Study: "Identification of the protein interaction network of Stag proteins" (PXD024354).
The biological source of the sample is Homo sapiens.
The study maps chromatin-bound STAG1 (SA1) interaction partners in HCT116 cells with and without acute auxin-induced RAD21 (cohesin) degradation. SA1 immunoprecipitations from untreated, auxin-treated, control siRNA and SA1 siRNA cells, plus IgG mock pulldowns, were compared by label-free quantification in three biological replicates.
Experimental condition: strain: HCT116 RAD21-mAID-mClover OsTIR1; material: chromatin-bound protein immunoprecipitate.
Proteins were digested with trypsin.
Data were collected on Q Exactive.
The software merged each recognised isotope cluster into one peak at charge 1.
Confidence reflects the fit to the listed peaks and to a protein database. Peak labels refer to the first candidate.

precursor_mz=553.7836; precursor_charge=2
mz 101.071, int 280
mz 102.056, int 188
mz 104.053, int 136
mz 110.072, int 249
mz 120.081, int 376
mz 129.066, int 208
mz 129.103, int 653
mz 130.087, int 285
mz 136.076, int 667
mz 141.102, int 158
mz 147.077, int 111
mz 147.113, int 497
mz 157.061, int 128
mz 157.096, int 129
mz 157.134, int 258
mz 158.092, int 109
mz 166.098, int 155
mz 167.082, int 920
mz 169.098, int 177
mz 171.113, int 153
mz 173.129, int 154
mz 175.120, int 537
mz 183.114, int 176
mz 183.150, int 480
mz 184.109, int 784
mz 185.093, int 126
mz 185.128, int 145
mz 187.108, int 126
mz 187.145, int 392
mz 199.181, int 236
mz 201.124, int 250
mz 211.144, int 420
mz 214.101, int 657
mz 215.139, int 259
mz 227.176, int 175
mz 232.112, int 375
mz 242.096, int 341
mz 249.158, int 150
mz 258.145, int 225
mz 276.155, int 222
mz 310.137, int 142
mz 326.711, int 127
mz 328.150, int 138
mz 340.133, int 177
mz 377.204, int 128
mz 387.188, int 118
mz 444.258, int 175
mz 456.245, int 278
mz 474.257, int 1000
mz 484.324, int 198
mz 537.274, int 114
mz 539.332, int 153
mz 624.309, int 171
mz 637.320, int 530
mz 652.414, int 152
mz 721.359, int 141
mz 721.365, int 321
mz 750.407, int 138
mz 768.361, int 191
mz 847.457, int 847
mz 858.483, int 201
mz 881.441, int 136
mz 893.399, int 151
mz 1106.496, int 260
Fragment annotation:
| m/z | ion |
|---|---|
| 101.071 | a1 |
| 102.056 | imm. E |
| 104.053 | imm. M |
| 129.103 | y1-H2O |
| 130.087 | y1-NH3 |
| 136.076 | imm. Y |
| 147.113 | y1 |
| 232.112 | a2 |
| 242.096 | b2-H2O |
| 258.145 | y2-H2O |
| 276.155 | y2 |
| 328.150 | PTE internal |
| 340.133 | b3-NH3 |
| 377.204 | y3 |
| 456.245 | y4-H2O |
| 474.257 | y4 |
| 637.320 | y5 |
| 750.407 | y6 |
| 847.457 | y7 |
Top candidate: QMPLYPTEK
Assignment confidence: 99%
Modified residues: none | Calculated mass: 1105.5478 Da | Intensity explained: 39% | Bond coverage: 7 of 8 | Source protein: RNA helicase aquarius (AQR, O60306) | Protein positions: 423-431 | Organism: Homo sapiens | Observed mass: 1105.553 Da | Termini: one end was not made by the enzyme | Residues whose order the peaks leave open: Q1-M2